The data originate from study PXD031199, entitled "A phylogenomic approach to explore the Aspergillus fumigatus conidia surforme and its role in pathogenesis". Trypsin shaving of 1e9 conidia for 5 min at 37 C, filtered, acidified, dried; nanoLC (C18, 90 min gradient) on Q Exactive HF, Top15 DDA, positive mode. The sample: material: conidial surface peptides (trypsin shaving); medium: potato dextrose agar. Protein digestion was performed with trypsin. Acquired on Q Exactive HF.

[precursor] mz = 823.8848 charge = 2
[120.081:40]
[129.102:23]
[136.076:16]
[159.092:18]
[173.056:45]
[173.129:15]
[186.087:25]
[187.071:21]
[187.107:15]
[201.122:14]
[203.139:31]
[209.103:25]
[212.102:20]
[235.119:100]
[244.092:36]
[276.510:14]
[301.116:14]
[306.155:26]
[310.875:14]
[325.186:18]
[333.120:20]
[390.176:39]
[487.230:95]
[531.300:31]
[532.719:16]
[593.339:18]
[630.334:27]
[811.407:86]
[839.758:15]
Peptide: DGAGQM[Oxidation]FIPLNPHAY [0.85]; alternatively anything else [0.15]
Monoisotopic mass: 1645.7559 Da
Explained intensity: 72%
Measured neutral mass: 1645.755 Da
Peptide ends: one end was not made by the enzyme
Order not fixed by the main ion series: D1-G2, Q5-I8, P9-N11, H13-Y15
Marked peaks: 390.18 = y3, 487.23 = y4, 811.41 = y7, 173.06 = b2, 244.09 = b3, 301.12 = b4, 186.09 = internal-GQ, 209.10 = internal-HA, 212.10 = internal-NP, 235.12 = internal-PH, 306.16 = internal-PHA, 325.19 = internal-PLN, 333.12 = internal-GQM[Oxidation], 630.33 = internal-PLNPHA, 120.08 = imm. F, 136.08 = imm. Y